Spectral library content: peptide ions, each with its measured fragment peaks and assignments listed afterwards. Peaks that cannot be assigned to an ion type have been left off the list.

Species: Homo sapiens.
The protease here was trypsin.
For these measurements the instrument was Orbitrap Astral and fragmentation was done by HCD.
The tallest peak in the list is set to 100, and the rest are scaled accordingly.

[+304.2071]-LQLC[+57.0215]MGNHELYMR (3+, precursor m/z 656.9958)
110.071 (58) "immonium H"
136.075 (11) "immonium Y"
158.092 (7) "y1-NH3"
175.119 (38) "y1"
289.131 (14) "y2-NH3"
305.214 (18) "cleaved tag"
306.160 (13) "y2"
390.302 (12) "a1"
418.297 (46) "b1"
424.707 (26) "y6++"
438.174 (8) "internal-GNHE"
469.220 (18) "y3"
546.356 (100) "b2"
575.764 (11) "y9++"
582.307 (43) "y4"
631.443 (7) "a3"
651.319 (9) "p-NH3+++"
659.442 (36) "b3"
694.343 (12) "b9++"
711.347 (42) "y5"
750.883 (8) "b10++"
819.472 (26) "b4"
848.408 (26) "y6"
962.451 (7) "y7"
1002.445 (9) "y8-NH3"
1019.470 (46) "y8"
1133.489 (15) "y9-NH3"
1150.511 (26) "y9"
1310.543 (28) "y10"
1406.599 (7) "y11-NH3"
1423.628 (16) "y11"
1551.684 (12) "y12"
How sure: 0.99

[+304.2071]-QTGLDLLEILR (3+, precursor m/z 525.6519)
158.092 (7) "y1-NH3"
159.077 (6) "internal-TG"
175.119 (46) "y1"
201.123 (21) "internal-LD-CO"
215.139 (11) "internal-LE-CO"
229.117 (15) "internal-LD"
243.133 (21) "internal-LE"
271.176 (11) "y2-NH3"
286.139 (5) "internal-GLD"
288.202 (12) "y2"
305.214 (9) "cleaved tag"
356.216 (13) "internal-LLE"
401.286 (32) "y3"
405.280 (8) "a1"
433.272 (44) "b1"
471.244 (7) "internal-DLLE"
512.317 (8) "y4-H2O"
530.329 (86) "y4"
534.320 (13) "b2"
573.331 (9) "b3-H2O"
591.343 (67) "b3"
643.413 (89) "y5"
704.424 (9) "b4"
756.497 (23) "y6"
819.452 (100) "b5"
871.522 (41) "y7"
932.535 (12) "b6"
984.605 (8) "y8"
How sure: 0.99